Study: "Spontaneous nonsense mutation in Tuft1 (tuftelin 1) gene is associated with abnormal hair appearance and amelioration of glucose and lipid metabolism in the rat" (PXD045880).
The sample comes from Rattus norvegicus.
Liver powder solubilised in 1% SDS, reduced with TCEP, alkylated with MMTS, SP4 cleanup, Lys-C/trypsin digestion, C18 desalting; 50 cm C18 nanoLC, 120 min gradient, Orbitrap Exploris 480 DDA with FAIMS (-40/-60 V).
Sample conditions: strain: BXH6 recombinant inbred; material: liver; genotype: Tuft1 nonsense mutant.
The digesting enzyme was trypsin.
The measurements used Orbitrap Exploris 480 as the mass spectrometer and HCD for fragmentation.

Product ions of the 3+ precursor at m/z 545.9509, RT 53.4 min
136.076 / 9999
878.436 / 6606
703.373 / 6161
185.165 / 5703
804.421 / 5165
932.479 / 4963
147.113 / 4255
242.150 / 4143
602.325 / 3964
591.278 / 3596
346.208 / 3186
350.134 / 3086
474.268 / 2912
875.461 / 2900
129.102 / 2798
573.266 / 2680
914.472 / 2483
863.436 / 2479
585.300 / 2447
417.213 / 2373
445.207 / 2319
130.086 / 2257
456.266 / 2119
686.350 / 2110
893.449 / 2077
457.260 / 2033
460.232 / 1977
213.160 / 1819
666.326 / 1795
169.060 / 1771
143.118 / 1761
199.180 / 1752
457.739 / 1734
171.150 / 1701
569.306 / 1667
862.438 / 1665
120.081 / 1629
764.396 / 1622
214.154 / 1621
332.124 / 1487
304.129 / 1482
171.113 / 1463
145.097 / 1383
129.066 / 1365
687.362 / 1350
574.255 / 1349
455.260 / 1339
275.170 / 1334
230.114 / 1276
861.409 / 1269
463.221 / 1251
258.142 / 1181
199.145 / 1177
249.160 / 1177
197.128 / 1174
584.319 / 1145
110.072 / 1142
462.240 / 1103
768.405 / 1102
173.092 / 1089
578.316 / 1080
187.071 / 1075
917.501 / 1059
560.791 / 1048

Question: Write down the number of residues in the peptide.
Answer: It contains 15 residues.

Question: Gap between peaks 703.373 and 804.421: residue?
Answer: The peaks are 101.048 apart, matching threonine (T) with residue mass 101.048.

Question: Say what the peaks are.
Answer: [(147.113, "y_1"), (275.170, "y_2"), (346.208, "y_3"), (474.268, "y_4"), (602.325, "y_5"), (703.373, "y_6"), (804.421, "y_7"), (875.461, "y_8"), (932.479, "y_9"), (187.071, "b_2"), (350.134, "b_3"), (463.221, "b_4"), (591.278, "b_5"), (129.102, "y_1-H2O"), (130.086, "y_1-NH3"), (258.142, "y_2-NH3"), (585.300, "y_5-NH3"), (914.472, "y_9-H2O"), (457.739, "y_9-H2O++"), (169.060, "b_2-H2O"), (332.124, "b_3-H2O"), (445.207, "b_4-H2O"), (573.266, "b_5-H2O"), (574.255, "b_5-NH3"), (686.350, "b_6-H2O"), (129.066, "internal-GA"), (143.118, "internal-IG-CO"), (145.097, "internal-AT-CO"), (171.113, "internal-IG"), (173.092, "internal-AT"), (214.154, "internal-LQ-CO"), (230.114, "internal-TQ"), (242.150, "internal-LQ"), (136.076, "Y immonium")]

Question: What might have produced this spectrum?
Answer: {"EGYLQIGATTQQAQK": 0.99}